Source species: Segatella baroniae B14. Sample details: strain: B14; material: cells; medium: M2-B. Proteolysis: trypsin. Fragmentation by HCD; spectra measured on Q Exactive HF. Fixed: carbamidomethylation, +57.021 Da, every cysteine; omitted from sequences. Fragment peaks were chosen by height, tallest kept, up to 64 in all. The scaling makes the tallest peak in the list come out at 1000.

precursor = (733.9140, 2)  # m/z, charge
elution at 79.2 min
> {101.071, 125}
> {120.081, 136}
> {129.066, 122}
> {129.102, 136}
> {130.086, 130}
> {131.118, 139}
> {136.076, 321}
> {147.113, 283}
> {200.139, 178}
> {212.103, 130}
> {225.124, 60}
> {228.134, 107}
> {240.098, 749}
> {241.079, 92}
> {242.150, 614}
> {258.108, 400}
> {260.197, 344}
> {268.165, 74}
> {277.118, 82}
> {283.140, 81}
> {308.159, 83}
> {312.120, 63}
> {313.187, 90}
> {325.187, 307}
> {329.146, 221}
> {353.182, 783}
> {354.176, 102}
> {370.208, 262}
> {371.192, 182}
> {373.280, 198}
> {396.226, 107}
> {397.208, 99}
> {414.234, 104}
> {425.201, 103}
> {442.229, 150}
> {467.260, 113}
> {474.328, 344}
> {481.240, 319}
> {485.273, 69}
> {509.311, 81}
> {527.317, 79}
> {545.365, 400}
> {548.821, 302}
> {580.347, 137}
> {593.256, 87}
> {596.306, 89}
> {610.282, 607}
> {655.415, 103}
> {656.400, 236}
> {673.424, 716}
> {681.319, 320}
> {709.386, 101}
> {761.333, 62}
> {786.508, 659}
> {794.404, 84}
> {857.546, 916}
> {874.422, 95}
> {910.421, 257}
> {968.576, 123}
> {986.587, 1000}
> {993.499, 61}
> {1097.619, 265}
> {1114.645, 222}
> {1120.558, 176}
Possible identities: {"[-17.0265]-QQLQEAIQATILK": "99%"}
Chemical formula: C65H111N17O21; Monoisotopic mass: 1465.8140 Da; Precursor error: -0.4 ppm; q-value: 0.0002; Species: Segatella baroniae
Annotation: 101.071 = Q immonium; 129.102 = y1-H2O; 130.086 = y1-NH3; 147.113 = y1; 212.103 = a2; 240.098 = b2; 242.150 = QL internal; 258.108 = QE internal; 260.197 = y2; 313.187 = AIQ internal; 325.187 = a3; 329.146 = QEA internal; 353.182 = b3; 370.208 = QLQ internal; 371.192 = LQE internal; 373.280 = y3; 414.234 = IQAT internal; 442.229 = LQEA internal; 474.328 = y4; 481.240 = b4; 545.365 = y5; 548.821 = y10-H2O++; 593.256 = b5-NH3; 610.282 = b5; 655.415 = y6-H2O; 656.400 = y6-NH3; 673.424 = y6; 681.319 = b6; 786.508 = y7; 794.404 = b7; 857.546 = y8; 968.576 = y9-H2O; 986.587 = y9; 993.499 = b9; 1097.619 = y10-NH3; 1114.645 = y10